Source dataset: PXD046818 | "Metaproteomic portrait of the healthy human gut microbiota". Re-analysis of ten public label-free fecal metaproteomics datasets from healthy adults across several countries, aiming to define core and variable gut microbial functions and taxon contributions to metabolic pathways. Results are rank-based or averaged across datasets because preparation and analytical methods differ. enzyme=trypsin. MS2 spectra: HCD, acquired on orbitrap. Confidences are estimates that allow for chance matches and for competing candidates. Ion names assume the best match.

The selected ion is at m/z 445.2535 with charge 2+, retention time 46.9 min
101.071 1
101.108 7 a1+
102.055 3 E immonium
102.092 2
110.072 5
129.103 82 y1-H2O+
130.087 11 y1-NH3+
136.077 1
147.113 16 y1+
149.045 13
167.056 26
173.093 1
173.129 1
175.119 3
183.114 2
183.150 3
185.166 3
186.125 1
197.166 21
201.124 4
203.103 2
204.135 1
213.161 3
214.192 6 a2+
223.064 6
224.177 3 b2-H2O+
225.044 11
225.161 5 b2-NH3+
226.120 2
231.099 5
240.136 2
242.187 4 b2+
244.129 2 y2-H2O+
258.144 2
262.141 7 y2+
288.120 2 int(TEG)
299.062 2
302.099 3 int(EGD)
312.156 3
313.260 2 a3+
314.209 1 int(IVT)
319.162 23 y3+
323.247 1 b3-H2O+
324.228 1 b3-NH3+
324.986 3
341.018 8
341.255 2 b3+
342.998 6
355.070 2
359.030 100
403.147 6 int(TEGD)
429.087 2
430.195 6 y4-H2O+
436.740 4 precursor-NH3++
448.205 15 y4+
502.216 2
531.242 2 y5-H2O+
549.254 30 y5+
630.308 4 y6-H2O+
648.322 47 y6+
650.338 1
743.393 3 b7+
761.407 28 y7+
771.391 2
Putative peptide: KIVTEGDK
Confidence: near certain, 99%
PTMs: none | Elemental formula: C38H68N10O14 | Share of listed intensity explained: 56% | Backbone bonds with an ion: 7 of 7 | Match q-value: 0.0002 | Neutral mass: 888.492 Da